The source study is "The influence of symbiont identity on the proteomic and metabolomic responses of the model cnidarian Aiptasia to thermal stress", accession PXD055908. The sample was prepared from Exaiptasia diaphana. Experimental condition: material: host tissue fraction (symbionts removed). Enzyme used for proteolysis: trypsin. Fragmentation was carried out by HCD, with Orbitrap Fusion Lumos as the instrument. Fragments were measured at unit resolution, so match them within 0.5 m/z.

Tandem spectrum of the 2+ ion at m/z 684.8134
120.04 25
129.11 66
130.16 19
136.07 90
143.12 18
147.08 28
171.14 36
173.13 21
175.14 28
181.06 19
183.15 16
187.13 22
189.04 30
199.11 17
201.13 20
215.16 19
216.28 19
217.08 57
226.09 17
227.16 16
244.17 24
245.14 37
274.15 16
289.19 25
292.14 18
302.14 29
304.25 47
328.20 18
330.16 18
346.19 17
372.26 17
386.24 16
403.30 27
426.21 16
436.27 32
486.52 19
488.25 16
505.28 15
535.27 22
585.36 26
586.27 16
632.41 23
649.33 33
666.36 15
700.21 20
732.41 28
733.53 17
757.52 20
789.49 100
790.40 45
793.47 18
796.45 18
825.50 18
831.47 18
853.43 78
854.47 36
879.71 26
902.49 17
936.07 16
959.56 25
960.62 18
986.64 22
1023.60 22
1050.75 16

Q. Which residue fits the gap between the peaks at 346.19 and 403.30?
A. The gap amounts to 57.11; the matching residue is glycine (G) at residue mass 57.02.

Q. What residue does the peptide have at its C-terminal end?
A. Residue: arginine (R).

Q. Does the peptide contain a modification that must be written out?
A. Yes - oxidation on M10.

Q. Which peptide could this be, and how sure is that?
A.
- TDEGLGFNVM(ox)GGR	0.99

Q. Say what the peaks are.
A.
- 175.14: y1
- 289.19: y3
- 436.27: y4
- 535.27: y5
- 649.33: y6
- 796.45: y7
- 853.43: y8
- 1023.60: y10
- 217.08: b2
- 346.19: b3
- 403.30: b4
- 215.16: y2-NH3
- 199.11: b2-H2O
- 328.20: b3-H2O
- 189.04: a2
- 488.25: a5
- 120.04: imm(F)
- 854.47: y8+i

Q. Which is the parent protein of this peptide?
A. Protein lin-7 homolog (A0A913Y0U6), residues 100 to 112.